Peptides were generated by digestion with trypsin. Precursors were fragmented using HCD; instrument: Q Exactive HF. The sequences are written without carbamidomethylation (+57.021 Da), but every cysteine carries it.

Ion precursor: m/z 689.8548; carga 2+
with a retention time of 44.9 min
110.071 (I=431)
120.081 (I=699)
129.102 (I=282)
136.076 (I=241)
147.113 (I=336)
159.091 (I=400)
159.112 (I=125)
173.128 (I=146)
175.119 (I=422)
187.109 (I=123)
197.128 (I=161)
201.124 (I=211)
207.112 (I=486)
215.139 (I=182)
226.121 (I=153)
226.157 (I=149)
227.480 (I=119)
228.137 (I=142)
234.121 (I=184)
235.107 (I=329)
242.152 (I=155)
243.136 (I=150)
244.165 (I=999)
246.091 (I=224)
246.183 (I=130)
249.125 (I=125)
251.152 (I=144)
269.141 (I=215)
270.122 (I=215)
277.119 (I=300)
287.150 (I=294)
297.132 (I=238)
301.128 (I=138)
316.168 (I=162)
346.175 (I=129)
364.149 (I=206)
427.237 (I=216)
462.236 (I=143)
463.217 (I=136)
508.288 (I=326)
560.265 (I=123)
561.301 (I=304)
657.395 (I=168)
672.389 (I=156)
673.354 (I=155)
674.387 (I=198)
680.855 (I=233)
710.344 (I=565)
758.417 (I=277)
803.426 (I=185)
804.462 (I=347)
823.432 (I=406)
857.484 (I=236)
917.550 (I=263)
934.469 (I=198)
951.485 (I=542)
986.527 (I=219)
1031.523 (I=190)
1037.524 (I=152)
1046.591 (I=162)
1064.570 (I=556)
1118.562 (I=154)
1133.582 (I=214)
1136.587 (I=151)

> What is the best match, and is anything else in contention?
QWIQISDAVYR - secure, 99%

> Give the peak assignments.
136.076: imm. Y | 159.091: imm. W | 175.119: y1 | 287.150: a2 | 297.132: b2-H2O | 508.288: y4 | 680.855: parent-H2O²⁺ | 710.344: y6 | 823.432: y7 | 934.469: y8-NH3 | 951.485: y8 | 1064.570: y9

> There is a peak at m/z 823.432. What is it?
Assignment for m/z 823.432: y7, i.e. the last 7 residues (ISDAVYR), charge 1+.

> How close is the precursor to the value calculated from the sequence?
The m/z should be 689.8593 in theory, so the error is -6.6 ppm.

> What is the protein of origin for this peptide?
Protein Niban 2 (NIBAN2, A0AAA9RW37), residues 407 to 417.

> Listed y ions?
y1, y4, y6, y7, y8 and y9.